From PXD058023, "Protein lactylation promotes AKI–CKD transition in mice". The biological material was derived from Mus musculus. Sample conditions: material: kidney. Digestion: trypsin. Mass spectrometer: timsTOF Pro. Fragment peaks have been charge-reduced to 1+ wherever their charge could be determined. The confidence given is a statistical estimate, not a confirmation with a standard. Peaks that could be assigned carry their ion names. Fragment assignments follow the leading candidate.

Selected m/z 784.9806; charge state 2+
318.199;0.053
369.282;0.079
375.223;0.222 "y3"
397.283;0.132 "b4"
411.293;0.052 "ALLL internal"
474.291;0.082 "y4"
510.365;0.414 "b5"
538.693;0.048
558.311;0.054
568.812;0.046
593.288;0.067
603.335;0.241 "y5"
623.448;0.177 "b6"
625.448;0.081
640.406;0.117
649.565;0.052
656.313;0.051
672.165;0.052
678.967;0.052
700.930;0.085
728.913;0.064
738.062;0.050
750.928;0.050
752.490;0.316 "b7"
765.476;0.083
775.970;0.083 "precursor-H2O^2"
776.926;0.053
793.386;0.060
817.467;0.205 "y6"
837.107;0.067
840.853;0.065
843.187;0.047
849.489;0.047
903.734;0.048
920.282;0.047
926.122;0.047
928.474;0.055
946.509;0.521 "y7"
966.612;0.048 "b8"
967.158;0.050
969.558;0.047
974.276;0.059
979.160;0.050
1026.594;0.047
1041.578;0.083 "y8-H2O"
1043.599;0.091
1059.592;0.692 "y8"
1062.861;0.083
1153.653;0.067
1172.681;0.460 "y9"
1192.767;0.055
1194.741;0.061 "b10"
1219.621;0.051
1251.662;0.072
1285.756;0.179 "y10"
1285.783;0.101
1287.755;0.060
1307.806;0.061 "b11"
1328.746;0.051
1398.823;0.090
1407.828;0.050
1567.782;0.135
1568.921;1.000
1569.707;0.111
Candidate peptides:
1. VALLLLEK[hydroxyisobutyryl]EVLDK [0.90]
Elemental formula: C73H129N15O22; Intensity explained: 51%; Protein match: Mitochondrial inner membrane m-AAA protease component AFG3L2 (Afg3l2, Q8JZQ2); Residues: 725-737; Organism: Mus musculus; Precursor neutral mass: 1567.947 Da